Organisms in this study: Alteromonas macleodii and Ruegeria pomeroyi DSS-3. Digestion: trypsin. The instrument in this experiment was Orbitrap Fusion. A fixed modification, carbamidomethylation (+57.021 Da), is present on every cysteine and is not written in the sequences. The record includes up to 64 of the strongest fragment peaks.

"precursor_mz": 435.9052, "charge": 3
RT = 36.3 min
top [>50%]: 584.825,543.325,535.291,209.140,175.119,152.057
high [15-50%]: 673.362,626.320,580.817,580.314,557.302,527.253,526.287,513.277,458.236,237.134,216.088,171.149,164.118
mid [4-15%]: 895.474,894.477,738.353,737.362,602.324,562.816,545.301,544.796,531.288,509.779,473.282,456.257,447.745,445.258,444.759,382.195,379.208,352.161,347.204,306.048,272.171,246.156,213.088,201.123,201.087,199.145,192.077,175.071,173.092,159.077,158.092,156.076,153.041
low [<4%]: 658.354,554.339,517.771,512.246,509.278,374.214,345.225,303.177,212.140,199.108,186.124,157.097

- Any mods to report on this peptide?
  No, none.

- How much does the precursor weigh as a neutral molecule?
  1304.694 Da, where the mass equals 3 times (m/z − 1.00728).

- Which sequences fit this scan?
  * HVGTPRDPVTAR 0.99

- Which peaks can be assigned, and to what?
  157.10: internal-VG, 158.09: y1-17, 159.08: internal-GT, 173.09: internal-TA, 175.12: y1, 199.11: internal-TP, 201.12: internal-VT, 209.14: a2, 213.09: internal-DP, 237.13: b2, 246.16: y2, 347.20: y3, 382.20: b7^2+, 447.75: y8-17^2+, 456.26: y8^2+, 526.29: y10-18^2+, 535.29: y10^2+, 543.33: y5, 584.83: y11^2+, 658.35: y6, 894.48: y8-17, 895.47: y8-17 isotope